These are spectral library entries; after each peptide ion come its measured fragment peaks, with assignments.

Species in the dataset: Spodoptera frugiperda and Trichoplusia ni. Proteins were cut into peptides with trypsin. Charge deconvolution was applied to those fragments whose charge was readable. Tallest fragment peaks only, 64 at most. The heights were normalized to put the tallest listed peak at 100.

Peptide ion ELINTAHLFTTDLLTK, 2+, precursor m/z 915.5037
129.103, 14 [y1-18]
130.086, 9 [y1-17]
147.113, 21 [y1]
178.235, 7
201.124, 15 [internal-DL-28]
215.139, 37 [a2]
216.098, 9 [internal-NT]
225.123, 7 [b2-18]
229.118, 12 [internal-DL]
230.149, 9 [y2-18]
243.134, 42 [b2]
244.164, 17
248.161, 53 [y2]
251.150, 7 [internal-HL]
274.103, 14
341.219, 100 [internal-LIN]
356.220, 6 [b3]
361.244, 21 [y3]
424.194, 6 [internal-NTAH]
454.303, 6
474.330, 19 [y4]
537.276, 7
553.297, 12 [b5-18]
594.837, 7 [y10(2+)]
595.332, 7
678.847, 7 [b12(2+)]
690.409, 6 [y6]
715.341, 9
761.399, 7 [b7-18]
779.407, 32 [b7]
786.389, 8
791.456, 14 [y7]
828.428, 10
892.489, 27 [b8]
902.480, 7
938.524, 47 [y8]
1001.473, 19
1017.505, 8
1021.548, 6 [b9-18]
1039.560, 21 [b9]
1051.602, 41 [y9]
1088.537, 18
1114.572, 11
1115.560, 7
1188.663, 60 [y10]
1217.586, 15
1259.694, 18 [y11]
1260.720, 11
1330.677, 11
1338.657, 25 [b12-18]
1340.680, 7
1356.678, 66 [b12]
1360.737, 14 [y12]
1451.767, 6 [b13-18]
1452.736, 6 [b13-17]
1469.756, 22 [b13]
1470.782, 18
1474.788, 45 [y13]
1582.840, 8 [b14]
1583.860, 8
1587.877, 21 [y14]
1603.760, 7
1811.999, 38
1830.002, 79 [prec]
Confidence: very strong, 99%

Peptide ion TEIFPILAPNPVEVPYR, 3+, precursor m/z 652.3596
120.080, 1 [imm. F]
167.081, 4
169.133, 4 [internal-PV-28]
173.128, 4
175.119, 2 [y1]
178.210, 5
183.149, 10 [internal-PI-28]
184.108, 5 [internal-PN-28]
197.129, 2 [internal-PV]
201.123, 2
203.103, 8 [a2]
211.144, 8 [internal-PI]
212.103, 19 [internal-PN]
215.140, 1
225.044, 2
231.098, 27 [b2]
233.166, 2
239.095, 6
240.094, 2
275.171, 1
282.180, 1 [internal-LAP]
299.061, 1
324.229, 10 [internal-PIL]
326.172, 5 [b3-18]
344.181, 13 [b3]
355.069, 11
358.215, 4 [internal-IFP]
359.028, 26
367.271, 2
372.227, 2
395.267, 10 [internal-PILA]
407.737, 1
418.209, 4 [y3-17]
429.089, 6
430.088, 10
435.236, 10 [y3]
435.505, 1
471.299, 1 [internal-IFPI]
491.249, 2 [b4]
534.303, 13 [y4]
535.785, 4 [y9(2+)]
588.296, 2
607.348, 1
625.349, 4
629.252, 1
645.330, 2 [y5-18]
663.347, 41 [y5]
692.353, 2
701.385, 4 [b6]
762.420, 9 [y6]
814.472, 4 [b7]
837.397, 1
859.469, 100 [y7]
885.524, 2
939.462, 4
973.506, 9 [y8]
974.524, 4
984.480, 5
1053.535, 1 [y9-17]
1070.565, 53 [y9]
1141.601, 12 [y10]
1254.678, 4 [y11]
1332.194, 1
1499.548, 1
Confidence: very strong, 99%

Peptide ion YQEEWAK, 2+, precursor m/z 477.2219
129.102, 6 [y1-18]
130.086, 4 [y1-17]
136.076, 100 [imm. Y]
147.044, 11
147.113, 10 [y1]
159.092, 13 [imm. W]
166.098, 7
175.119, 6
178.211, 3
181.060, 1
181.080, 2
181.097, 27
187.087, 1
193.108, 2
194.092, 2
195.088, 8
200.139, 2 [y2-18]
202.087, 1
211.119, 8
218.150, 14 [y2]
235.145, 2
239.114, 28
241.082, 1 [internal-EE-18]
258.078, 2
259.092, 4 [internal-EE]
264.135, 1 [a2]
275.103, 7 [b2-17]
288.203, 9
292.129, 10 [b2]
298.118, 1
367.935, 1
370.123, 2
381.213, 1
386.686, 7 [y6-18(2+)]
387.145, 1
387.195, 1
404.230, 21 [y3]
408.234, 1
421.174, 1 [b3]
427.160, 6 [internal-EEW-18]
445.174, 4 [internal-EEW]
504.275, 3
515.261, 2 [y4-18]
516.207, 1 [internal-EEWA]
528.206, 2
533.273, 11 [y4]
555.223, 1
556.207, 5
617.359, 2
640.358, 2
644.304, 11 [y5-18]
647.314, 2
662.315, 44 [y5]
697.394, 2
714.415, 80
771.443, 3
772.370, 5 [y6-18]
773.347, 46 [y6-17]
790.376, 25 [y6]
815.463, 11
825.448, 15
934.511, 37
Confidence: very strong, 99%

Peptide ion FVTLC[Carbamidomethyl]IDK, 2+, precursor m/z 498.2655
120.072, 2
120.081, 62 [imm. F]
124.995, 1
126.055, 2
128.329, 1
129.102, 11 [y1-18]
133.043, 4 [imm. C(cam)]
135.048, 1
140.239, 2
147.113, 3 [y1]
169.134, 2
173.128, 2 [internal-VT-28]
175.119, 10
178.234, 9
183.113, 8 [internal-VT-18]
187.143, 3 [internal-TL-28]
197.096, 2
201.124, 17 [internal-VT]
215.138, 3 [internal-TL]
219.149, 56 [a2]
224.030, 2
229.119, 12 [internal-ID]
244.166, 4
247.143, 12 [b2]
262.140, 6 [y2]
268.810, 2
274.123, 4 [internal-LC[Carbamidomethyl]]
284.160, 3
322.188, 11
330.180, 2 [b3-18]
363.383, 2
370.978, 2
375.170, 10 [internal-TLC[Carbamidomethyl]]
375.224, 8 [y3]
389.151, 4 [internal-C[Carbamidomethyl]ID]
400.721, 2
411.225, 2
412.257, 3
415.862, 2
432.752, 6
449.250, 3
449.749, 4
451.231, 10
466.243, 3
486.191, 2
488.251, 2 [internal-TLC[Carbamidomethyl]I]
489.257, 2 [prec-18(2+)]
535.257, 20 [y4]
566.261, 7
579.325, 7
648.339, 11 [y5]
653.289, 55
693.362, 13
749.387, 100 [y6]
759.383, 2
766.371, 45
768.399, 3
800.444, 5
840.437, 14
848.451, 10 [y7]
849.467, 6
864.498, 3
881.400, 40
Confidence: very strong, 99%